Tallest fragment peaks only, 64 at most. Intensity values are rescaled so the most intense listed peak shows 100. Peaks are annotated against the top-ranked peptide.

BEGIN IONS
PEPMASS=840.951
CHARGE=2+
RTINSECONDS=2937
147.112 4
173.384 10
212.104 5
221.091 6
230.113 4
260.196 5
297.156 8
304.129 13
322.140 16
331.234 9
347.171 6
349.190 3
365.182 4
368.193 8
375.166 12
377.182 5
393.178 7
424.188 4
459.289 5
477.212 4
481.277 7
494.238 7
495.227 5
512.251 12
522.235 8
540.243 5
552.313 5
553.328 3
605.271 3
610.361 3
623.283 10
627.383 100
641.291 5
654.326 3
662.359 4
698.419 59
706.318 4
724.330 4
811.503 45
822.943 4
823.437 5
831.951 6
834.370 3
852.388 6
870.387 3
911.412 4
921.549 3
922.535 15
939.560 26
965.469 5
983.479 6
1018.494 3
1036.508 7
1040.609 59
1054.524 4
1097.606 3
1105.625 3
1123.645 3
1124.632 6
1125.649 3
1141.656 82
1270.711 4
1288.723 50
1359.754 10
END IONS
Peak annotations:
y1	147.11
y2	260.20
y3	331.23
y4	459.29
y6	627.38
y7	698.42
y8	811.50
y9	939.56
y10	1040.61
y11	1141.66
y12	1288.72
y13	1359.75
b2	221.09
b3	322.14
b4	393.18
b5	540.24
b6	641.29
b9	983.48
b10	1054.52
y6-NH3	610.36
y9-NH3	922.54
y11-H2O	1123.65
y11-NH3	1124.63
y12-H2O	1270.71
b3-H2O	304.13
b4-H2O	375.17
b5-H2O	522.24
b6-H2O	623.28
b7-H2O	724.33
b8-H2O	852.39
b9-H2O	965.47
b10-H2O	1036.51
a4	365.18
a5	512.25
precursor-H2O++	831.95
int. TQ-H2O	212.10
int. TQ	230.11
int. PAQ	297.16
int. APAQ	368.19
int. GTAF	377.18
int. PAQAL	481.28
Proposed peptide: YGTAFTTQLAPAQALK, probability 0.99
Molecular formula: C77H121N19O23
Share of listed intensity explained: 87%
Backbone bonds with an ion: 13 of 15
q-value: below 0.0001
From protein: Cysteine-rich secretory protein family protein (FEAC_13360, A0A0D8FV72)
Neutral mass: 1679.887 Da
Order taken from the database: Y1-G2, P11-A12

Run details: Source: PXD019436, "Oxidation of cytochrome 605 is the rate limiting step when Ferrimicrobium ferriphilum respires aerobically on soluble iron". The material is from Ferrimicrobium acidiphilum DSM 19497. The protein sample was treated with trypsin for digestion. Instrument: Orbitrap Fusion, HCD.